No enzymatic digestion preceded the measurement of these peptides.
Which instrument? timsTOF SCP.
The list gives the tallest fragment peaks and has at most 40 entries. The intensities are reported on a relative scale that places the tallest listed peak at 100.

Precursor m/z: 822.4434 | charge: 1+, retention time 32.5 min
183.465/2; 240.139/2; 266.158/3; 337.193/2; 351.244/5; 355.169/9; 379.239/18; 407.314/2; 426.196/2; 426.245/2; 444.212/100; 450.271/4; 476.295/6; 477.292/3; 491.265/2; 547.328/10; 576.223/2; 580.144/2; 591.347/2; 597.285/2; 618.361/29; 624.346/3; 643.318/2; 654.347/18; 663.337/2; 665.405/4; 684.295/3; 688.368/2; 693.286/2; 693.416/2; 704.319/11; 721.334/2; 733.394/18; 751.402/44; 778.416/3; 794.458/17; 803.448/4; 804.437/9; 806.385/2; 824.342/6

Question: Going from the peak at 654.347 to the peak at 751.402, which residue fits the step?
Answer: gap=97.055; residue=proline (P); residue mass=97.053

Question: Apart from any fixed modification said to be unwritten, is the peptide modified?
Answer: No, nothing to report.

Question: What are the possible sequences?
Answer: APPLPAADA
Confidence: high, 99%

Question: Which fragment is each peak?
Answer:
y5 444.21
y7 654.35
y8 751.40
b3 266.16
b4 379.24
b5 476.30
b6 547.33
b7 618.36
b8 733.39
y5-H2O 426.20
a4 351.24
p-H2O 804.44
internal PAA 240.14
internal PAAD 355.17
internal PLPAA 450.27
b5 13C 477.29

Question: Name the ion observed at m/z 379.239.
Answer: m/z 379.239 corresponds to b4, i.e. the first 4 residues (APPL), charge 1+.

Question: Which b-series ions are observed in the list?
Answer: b3, b4, b5, b6, b7 and b8.

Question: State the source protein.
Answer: BOS complex subunit NCLN (NCLN, Q969V3), residues 34 to 42.

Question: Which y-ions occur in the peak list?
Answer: y5, y7 and y8.